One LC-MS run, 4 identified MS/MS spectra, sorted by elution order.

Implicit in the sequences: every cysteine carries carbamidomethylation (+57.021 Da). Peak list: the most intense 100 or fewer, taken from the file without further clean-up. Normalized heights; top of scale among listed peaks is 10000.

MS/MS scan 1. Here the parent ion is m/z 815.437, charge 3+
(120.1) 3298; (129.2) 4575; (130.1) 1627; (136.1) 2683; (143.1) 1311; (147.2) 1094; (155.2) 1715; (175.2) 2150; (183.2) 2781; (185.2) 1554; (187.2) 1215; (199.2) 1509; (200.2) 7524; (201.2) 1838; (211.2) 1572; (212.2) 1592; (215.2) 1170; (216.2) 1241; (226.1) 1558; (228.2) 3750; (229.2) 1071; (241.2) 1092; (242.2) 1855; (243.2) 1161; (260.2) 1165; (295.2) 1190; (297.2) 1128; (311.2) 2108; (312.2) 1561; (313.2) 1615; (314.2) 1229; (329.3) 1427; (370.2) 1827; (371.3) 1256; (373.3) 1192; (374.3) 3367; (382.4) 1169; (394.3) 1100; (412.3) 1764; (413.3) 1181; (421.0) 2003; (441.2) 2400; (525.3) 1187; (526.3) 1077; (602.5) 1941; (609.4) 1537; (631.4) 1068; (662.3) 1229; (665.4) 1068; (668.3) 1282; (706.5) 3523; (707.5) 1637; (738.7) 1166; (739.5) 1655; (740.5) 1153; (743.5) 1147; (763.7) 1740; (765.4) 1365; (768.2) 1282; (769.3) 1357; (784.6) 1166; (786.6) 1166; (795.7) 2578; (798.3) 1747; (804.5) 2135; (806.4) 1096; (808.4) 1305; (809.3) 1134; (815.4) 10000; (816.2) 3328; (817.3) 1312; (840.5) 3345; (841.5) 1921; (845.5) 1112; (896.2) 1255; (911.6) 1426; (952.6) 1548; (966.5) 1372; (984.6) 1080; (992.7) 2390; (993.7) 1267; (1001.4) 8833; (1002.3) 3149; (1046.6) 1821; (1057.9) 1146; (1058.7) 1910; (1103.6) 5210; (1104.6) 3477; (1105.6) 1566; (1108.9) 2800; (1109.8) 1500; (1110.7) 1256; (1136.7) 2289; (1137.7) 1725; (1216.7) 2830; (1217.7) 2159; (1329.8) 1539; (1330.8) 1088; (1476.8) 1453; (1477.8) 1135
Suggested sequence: NLTNPNTVIFLIGNKSDLDAQR with an M+1 precursor [0.98]
Ions assigned:
mz,ion
175.2,y1
374.3,y3
602.5,y5
804.5,y7
1046.6,y9
1103.6,y10
1216.7,y11
1329.8,y12
665.4,y12 2+
1476.8,y13
795.7,y14 2+
952.6,y17 2+
1001.4,y18 2+
1108.9,y20 2+
228.2,b2
329.3,b3
311.2,b3-H2O
200.2,a2
120.1,imm. F
1104.6,y10 13C
1217.7,y11 13C
1330.8,y12 13C
1477.8,y13 13C

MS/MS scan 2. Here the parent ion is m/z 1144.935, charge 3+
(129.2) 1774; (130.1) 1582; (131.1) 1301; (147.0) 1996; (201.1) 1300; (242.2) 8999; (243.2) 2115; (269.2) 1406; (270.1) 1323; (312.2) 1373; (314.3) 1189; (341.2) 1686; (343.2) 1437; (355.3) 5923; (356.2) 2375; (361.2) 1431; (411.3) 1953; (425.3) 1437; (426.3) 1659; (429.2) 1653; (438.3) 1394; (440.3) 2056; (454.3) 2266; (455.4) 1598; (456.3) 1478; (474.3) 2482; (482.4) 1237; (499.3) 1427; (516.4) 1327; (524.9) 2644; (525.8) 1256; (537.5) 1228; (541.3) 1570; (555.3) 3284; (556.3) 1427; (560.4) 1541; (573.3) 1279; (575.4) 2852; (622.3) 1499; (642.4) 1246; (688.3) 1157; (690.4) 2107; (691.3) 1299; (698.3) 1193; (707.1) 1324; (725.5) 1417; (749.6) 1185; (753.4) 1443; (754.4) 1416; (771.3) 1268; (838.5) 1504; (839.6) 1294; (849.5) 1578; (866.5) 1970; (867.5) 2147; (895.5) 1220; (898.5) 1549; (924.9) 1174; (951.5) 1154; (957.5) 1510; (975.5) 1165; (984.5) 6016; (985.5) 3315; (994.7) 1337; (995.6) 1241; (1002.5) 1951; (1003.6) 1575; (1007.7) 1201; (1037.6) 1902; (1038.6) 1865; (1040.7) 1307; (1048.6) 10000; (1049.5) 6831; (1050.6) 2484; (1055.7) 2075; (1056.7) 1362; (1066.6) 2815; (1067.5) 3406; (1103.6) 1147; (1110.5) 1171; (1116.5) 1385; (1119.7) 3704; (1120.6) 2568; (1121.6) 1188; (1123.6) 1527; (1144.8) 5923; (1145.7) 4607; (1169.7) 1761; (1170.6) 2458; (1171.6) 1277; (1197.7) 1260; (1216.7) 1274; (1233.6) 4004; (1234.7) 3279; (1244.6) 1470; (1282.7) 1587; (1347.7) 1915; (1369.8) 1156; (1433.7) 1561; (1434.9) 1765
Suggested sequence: LQLVTPTLQTTSSGELESLSLNAPNM[Oxidation]DTLTIK with an M+1 precursor [0.90]; LQLVTPTLQTTSSGELESLSLN[Deamidated]APNM[Oxidation]DTLTIK [0.05]
Ions assigned (first sequence):
mz,ion
147.0,y1
361.2,y3
474.3,y4
575.4,y5
690.4,y6
951.5,y8
1048.6,y9
524.9,y9 2+
1119.7,y10
560.4,y10 2+
1233.6,y11
1433.7,y13
242.2,b2
355.3,b3
454.3,b4
555.3,b5
753.4,b7
866.5,b8
129.2,y1-H2O
343.2,y3-H2O
426.3,a4
725.5,a7
556.3,b5 13C
1049.5,y9 13C
1120.6,y10 13C
1234.7,y11 13C

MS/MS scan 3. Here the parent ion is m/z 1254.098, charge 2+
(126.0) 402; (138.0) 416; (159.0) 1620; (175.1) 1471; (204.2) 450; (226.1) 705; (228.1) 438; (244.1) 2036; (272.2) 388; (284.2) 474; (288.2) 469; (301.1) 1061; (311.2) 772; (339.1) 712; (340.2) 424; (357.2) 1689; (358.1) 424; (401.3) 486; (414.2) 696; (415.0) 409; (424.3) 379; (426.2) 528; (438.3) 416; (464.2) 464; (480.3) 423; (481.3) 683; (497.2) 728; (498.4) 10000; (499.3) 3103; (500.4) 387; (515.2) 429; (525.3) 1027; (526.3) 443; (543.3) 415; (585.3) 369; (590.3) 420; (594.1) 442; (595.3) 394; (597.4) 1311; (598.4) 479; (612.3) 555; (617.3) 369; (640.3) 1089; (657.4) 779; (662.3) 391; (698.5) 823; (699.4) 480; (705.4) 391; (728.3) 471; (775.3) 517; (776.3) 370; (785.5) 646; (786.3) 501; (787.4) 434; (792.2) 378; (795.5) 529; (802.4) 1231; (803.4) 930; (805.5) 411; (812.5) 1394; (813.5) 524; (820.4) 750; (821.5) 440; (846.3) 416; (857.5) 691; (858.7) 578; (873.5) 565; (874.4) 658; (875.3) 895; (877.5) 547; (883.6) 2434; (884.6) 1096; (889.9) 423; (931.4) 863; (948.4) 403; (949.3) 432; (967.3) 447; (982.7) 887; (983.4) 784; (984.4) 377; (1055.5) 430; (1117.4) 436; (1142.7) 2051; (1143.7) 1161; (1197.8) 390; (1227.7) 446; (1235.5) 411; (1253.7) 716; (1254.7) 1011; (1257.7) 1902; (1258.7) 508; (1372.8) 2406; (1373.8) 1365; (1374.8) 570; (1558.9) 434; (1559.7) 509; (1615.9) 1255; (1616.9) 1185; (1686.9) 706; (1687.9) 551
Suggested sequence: ENLWNYAGWDDCVANTVPLIR with an M+1 precursor [0.99]
Ions assigned:
mz,ion
175.1,y1
288.2,y2
401.3,y3
498.4,y4
597.4,y5
698.5,y6
812.5,y7
883.6,y8
982.7,y9
1142.7,y10
1257.7,y11
1372.8,y12
1558.9,y13
1615.9,y14
1686.9,y15
244.1,b2
357.2,b3
543.3,b4
657.4,b5
820.4,b6
948.4,b8
480.3,y4-H2O
481.3,y4-NH3
795.5,y7-NH3
226.1,b2-H2O
339.1,b3-H2O
525.3,b4-H2O
640.3,b5-NH3
802.4,b6-H2O
873.5,b7-H2O
874.4,b7-NH3
931.4,b8-NH3
1117.4,b9-NH3
515.2,a4
159.0,imm. W
358.1,b3 13C
499.3,y4 13C
598.4,y5 13C
699.4,y6 13C
813.5,y7 13C
821.5,b6 13C
884.6,y8 13C
1143.7,y10 13C
1258.7,y11 13C
1373.8,y12 13C
1559.7,y13 13C
1616.9,y14 13C
1687.9,y15 13C

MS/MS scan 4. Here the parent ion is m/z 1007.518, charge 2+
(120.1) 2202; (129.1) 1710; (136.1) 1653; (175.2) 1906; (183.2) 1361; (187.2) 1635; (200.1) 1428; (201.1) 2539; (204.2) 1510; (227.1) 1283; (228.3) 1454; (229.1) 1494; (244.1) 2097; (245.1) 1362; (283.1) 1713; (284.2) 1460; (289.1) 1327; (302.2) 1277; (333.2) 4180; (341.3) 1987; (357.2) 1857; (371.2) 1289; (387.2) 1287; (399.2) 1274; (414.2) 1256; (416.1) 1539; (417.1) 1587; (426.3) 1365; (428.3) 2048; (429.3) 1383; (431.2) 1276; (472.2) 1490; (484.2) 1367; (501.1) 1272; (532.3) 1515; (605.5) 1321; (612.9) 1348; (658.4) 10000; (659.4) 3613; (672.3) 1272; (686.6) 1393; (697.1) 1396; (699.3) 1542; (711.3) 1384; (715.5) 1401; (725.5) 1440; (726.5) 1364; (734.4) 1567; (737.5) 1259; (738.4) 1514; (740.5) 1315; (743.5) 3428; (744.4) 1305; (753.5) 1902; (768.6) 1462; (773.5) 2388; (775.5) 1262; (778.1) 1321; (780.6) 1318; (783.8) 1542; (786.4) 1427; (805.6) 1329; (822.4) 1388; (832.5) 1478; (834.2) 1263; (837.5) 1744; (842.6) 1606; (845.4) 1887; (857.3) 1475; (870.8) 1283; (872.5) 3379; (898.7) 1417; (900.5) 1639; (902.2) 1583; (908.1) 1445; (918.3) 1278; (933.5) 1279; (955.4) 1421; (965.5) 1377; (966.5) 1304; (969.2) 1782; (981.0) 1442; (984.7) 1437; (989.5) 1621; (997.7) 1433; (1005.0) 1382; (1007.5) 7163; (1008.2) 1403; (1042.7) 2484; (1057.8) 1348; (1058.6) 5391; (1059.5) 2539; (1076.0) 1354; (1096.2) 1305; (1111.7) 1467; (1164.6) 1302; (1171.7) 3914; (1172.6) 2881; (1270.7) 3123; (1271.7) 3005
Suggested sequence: DIQATDVVIWVDPLDGTR with an M+1 precursor [0.99]
Ions assigned:
mz,ion
175.2,y1
333.2,y3
658.4,y6
773.5,y7
872.5,y8
1058.6,y9
1171.7,y10
1270.7,y11
229.1,b2
357.2,b3
428.3,b4
743.5,b7
842.6,b8
431.2,y4-NH3
725.5,b7-H2O
201.1,a2
659.4,y6 13C
744.4,b7 13C
1059.5,y9 13C
1172.6,y10 13C
1271.7,y11 13C

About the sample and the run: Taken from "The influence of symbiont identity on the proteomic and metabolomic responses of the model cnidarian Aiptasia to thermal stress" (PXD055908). The sample was sourced from Exaiptasia diaphana. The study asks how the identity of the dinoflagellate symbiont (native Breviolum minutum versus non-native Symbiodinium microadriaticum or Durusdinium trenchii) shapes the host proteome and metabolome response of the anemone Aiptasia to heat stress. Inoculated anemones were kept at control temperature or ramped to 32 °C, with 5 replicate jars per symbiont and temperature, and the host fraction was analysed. Experimental condition: material: host tissue fraction (symbionts removed). Proteolysis was carried out with trypsin. Acquisition details: instrument Orbitrap Fusion Lumos, fragmentation HCD. Fragments were measured at unit resolution, so match them within 0.5 m/z.